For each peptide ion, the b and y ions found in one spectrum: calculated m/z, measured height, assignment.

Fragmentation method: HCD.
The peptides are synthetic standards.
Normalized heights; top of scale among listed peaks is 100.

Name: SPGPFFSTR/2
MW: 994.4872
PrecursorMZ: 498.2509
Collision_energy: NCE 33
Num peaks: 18
175.119 8 y1
185.092 30 b2
242.114 15 b3
276.167 3 y2
329.171 2 y5++
339.166 1 b4
363.199 23 y3
377.698 61 y6++
406.208 12 y7++
454.735 62 y8++
486.235 1 b5
510.267 50 y4
633.303 1 b6
657.336 42 y5
754.388 47 y6
811.410 100 y7
821.383 1 b8
908.462 4 y8

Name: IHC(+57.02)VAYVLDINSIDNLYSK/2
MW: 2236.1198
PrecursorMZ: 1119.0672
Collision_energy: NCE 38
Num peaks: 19
147.113 6 y1
234.145 16 y2
251.150 100 b2
397.208 22 y3
411.181 84 b3
536.268 4 b9++
581.286 24 b5
624.335 19 y5
739.362 16 y6
744.350 23 b6
843.418 17 b7
852.446 5 y7
939.478 8 y8
956.502 1 b8
1053.521 8 y9
1071.529 9 b9
1166.605 6 y10
1281.632 6 y11
1394.716 4 y12

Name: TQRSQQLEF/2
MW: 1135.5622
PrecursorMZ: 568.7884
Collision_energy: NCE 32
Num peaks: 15
166.086 44 y1
230.114 9 b2
295.129 8 y2
301.156 10 b5++
365.186 46 b6++
386.215 10 b3
421.728 17 b7++
473.247 6 b4
486.249 3 b8++
518.265 2 y8++
601.305 35 b5
729.364 100 b6
842.448 68 b7
907.463 11 y7
971.490 43 b8